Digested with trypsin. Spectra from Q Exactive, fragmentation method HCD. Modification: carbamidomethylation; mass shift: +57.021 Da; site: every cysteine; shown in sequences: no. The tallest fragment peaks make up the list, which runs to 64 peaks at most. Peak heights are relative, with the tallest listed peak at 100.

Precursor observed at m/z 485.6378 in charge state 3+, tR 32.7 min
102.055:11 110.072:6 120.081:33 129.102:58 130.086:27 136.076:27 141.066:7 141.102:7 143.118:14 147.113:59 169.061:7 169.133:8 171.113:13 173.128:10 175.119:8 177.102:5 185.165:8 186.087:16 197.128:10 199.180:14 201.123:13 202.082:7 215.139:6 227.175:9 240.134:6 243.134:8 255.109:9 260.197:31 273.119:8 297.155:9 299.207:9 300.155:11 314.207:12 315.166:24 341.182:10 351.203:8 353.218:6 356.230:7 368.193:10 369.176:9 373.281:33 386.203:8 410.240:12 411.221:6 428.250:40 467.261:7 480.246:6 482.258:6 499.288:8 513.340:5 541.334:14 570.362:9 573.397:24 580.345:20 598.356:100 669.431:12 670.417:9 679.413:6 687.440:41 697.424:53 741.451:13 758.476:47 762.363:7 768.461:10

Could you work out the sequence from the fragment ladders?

The precursor appears at m/z 485.6378 with charge 3+; its neutral mass is 1453.892 Da.

The y ions, taken from the C-terminus, build up from water plus a proton (19.018):
y1 147.113: +128.095 = K
y2 260.197: +113.084 = L/I
y3 373.281: +113.084 = L/I
y5 573.397: +200.116 = perhaps L/I + S, or T + V (order unknown)
y6 687.440: +114.043 = N
y7 758.476: +71.036 = A
The gap from the last y ion to the whole peptide (MH+) is 696.42, which corresponds to a gap, not read here

b ladder from the N-terminus, baseline proton = 1.007:
b 299.207: +298.200 = a gap, not read here
b 428.250: +129.043 = E
b 541.334: +113.084 = L/I
b 598.356: +57.022 = G
b 697.424: +99.068 = V
b 768.461: +71.037 = A

From these steps alone: [298.200 Da]ELGVAN[200.116 Da]LLK. Read L as L or I.

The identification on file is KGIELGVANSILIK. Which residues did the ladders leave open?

298.200: KGI, 298.200 by calculation
200.116: SI, 200.116 by calculation
Peptide mass: 1453.887 Da (calculated).

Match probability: 99%
Fragment ions: 102.055 -> E immonium, 129.102 -> y1-H2O, 130.086 -> y1-NH3, 141.102 -> b3-H2O²⁺, 143.118 -> GI-CO internal, 147.113 -> y1, 171.113 -> GI internal, 173.128 -> SI-CO internal, 186.087 -> AN internal, 199.180 -> IL-CO internal, 201.123 -> SI internal, 202.082 -> NS internal, 215.139 -> IE-CO internal, 227.175 -> IL internal, 243.134 -> IE internal, 255.109 -> ANS-H2O internal, 260.197 -> y2, 273.119 -> ANS internal, 297.155 -> NSI-H2O internal, 299.207 -> b3, 300.155 -> GIE internal, 314.207 -> SIL internal, 315.166 -> NSI internal, 373.281 -> y3, 386.203 -> ANSI internal, 410.240 -> b4-H2O, 411.221 -> b4-NH3, 428.250 -> b4, 513.340 -> a5, 541.334 -> b5, 570.362 -> a6, 573.397 -> y5, 580.345 -> b6-H2O, 598.356 -> b6, 669.431 -> y6-H2O, 670.417 -> y6-NH3, 679.413 -> b7-H2O, 687.440 -> y6, 697.424 -> b7, 741.451 -> y7-NH3, 758.476 -> y7, 768.461 -> b8